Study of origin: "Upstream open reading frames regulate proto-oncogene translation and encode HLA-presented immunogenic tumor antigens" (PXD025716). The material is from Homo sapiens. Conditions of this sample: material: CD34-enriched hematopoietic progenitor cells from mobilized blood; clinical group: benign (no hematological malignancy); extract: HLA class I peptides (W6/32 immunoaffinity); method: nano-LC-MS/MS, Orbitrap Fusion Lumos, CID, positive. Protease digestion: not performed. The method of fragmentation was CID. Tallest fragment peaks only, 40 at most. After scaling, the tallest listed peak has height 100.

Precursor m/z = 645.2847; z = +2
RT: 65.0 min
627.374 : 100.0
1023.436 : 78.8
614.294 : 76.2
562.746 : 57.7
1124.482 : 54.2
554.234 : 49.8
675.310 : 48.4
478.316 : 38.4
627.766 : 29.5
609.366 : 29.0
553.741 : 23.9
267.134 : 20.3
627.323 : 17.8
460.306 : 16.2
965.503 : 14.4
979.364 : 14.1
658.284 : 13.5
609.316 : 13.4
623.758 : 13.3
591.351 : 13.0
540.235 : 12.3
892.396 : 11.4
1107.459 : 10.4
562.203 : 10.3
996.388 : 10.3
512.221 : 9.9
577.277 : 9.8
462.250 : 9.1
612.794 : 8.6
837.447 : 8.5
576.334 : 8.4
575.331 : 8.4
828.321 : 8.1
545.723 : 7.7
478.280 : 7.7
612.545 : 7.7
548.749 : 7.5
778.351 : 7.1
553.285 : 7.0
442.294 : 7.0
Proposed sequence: KWFDNSNMTF
P(correct): 99%
Calculated mass: 1288.5547 Da
Matched intensity: 39%
Taxon: Homo sapiens
Observed mass: 1288.555 Da
Order not shown by the fragments: K1-F3, N5-S6
Annotated peaks: 267.134: y2, 462.250: b3, 512.221: y4, 553.741: b9-H2O^2, 554.234: b9-NH3^2, 562.746: b9^2, 577.277: b4, 778.351: b6, 828.321: y7, 892.396: b7, 1023.436: b8, 1107.459: b9-NH3, 1124.482: b9